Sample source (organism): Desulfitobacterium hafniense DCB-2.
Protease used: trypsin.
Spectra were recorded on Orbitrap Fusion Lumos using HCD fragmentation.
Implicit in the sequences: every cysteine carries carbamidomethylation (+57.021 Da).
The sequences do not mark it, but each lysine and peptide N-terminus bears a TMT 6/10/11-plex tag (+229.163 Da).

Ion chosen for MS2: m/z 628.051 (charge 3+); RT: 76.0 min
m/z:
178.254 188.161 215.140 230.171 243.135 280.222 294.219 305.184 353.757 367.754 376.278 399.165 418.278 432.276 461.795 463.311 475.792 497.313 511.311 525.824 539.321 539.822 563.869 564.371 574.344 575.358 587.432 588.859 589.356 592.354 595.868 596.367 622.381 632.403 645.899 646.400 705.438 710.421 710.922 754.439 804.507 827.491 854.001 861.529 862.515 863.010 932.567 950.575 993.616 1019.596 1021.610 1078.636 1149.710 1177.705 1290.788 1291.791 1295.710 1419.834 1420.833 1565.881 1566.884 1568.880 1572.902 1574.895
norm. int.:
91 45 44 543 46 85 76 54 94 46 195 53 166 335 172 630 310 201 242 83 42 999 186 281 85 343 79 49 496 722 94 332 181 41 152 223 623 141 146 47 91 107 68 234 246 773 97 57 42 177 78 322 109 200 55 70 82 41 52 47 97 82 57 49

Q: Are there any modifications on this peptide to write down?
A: No reportable modification.

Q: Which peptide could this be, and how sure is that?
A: KFESAGVIESK
Confidence: firm
Next best: none in contention

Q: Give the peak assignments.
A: 215.140 -> internal-IE-CO; 230.171 -> tag ion; 243.135 -> internal-IE; 294.219 -> b1^2+; 367.754 -> b2^2+; 376.278 -> y1; 432.276 -> b3^2+; 463.311 -> y2; 475.792 -> b4^2+; 511.311 -> b5^2+; 539.822 -> b6^2+; 574.344 -> y3-H2O; 587.432 -> b1; 589.356 -> b7^2+; 592.354 -> y3; 645.899 -> b8^2+; 646.400 -> b8^2+ M+1; 705.438 -> y4; 710.421 -> b9^2+; 710.922 -> b9^2+ M+1; 804.507 -> y5; 861.529 -> y6; 932.567 -> y7; 950.575 -> b4; 993.616 -> a5; 1019.596 -> y8; 1021.610 -> b5; 1078.636 -> b6; 1149.710 -> a7; 1177.705 -> b7; 1290.788 -> b8; 1291.791 -> b8 M+1; 1295.710 -> y10; 1419.834 -> b9; 1420.833 -> b9 M+1